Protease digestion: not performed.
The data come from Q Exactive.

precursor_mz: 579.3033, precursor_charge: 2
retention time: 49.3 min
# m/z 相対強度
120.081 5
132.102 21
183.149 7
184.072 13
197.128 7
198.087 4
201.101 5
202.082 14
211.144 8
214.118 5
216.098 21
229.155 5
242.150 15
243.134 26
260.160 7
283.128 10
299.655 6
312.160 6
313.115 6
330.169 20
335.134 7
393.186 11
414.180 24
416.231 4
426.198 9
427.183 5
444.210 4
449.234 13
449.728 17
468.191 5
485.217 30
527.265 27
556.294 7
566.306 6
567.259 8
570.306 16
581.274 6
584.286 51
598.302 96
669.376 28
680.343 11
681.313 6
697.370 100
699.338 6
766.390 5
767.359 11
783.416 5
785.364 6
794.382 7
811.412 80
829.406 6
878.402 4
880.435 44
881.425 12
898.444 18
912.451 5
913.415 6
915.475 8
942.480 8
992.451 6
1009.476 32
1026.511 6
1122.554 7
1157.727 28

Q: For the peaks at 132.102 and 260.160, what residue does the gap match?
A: With a residue mass of 128.059, glutamine (Q) matches the gap of 128.058.

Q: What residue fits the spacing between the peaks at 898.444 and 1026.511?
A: gap=128.067; residue=glutamine (Q); residue mass=128.059

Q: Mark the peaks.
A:
m/z 132.102: y1
m/z 260.160: y2
m/z 211.144: b2
m/z 527.265: b5
m/z 598.302: b6
m/z 697.370: b7
m/z 811.412: b8
m/z 898.444: b9
m/z 1026.511: b10
m/z 242.150: y2-H2O
m/z 243.134: y2-NH3
m/z 330.169: y3-NH3
m/z 444.210: y4-NH3
m/z 581.274: b6-NH3
m/z 680.343: b7-NH3
m/z 794.382: b8-NH3
m/z 880.435: b9-H2O
m/z 881.425: b9-NH3
m/z 1009.476: b10-NH3
m/z 183.149: a2
m/z 570.306: a6
m/z 669.376: a7
m/z 783.416: a8
m/z 184.072: int(NS-H2O)
m/z 198.087: int(SQ-H2O)
m/z 202.082: int(NS)
m/z 214.118: int(VN)
m/z 216.098: int(SQ)
m/z 414.180: int(PMGQ)
m/z 485.217: int(PMGQA)
m/z 584.286: int(PMGQAV)

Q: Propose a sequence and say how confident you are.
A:
* IPMGQAVNSQL (95%)

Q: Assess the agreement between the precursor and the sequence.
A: The calculated m/z is 579.3028, so the error is +0.9 ppm.

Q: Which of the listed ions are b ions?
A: b2, b5, b6, b7, b8, b9 and b10.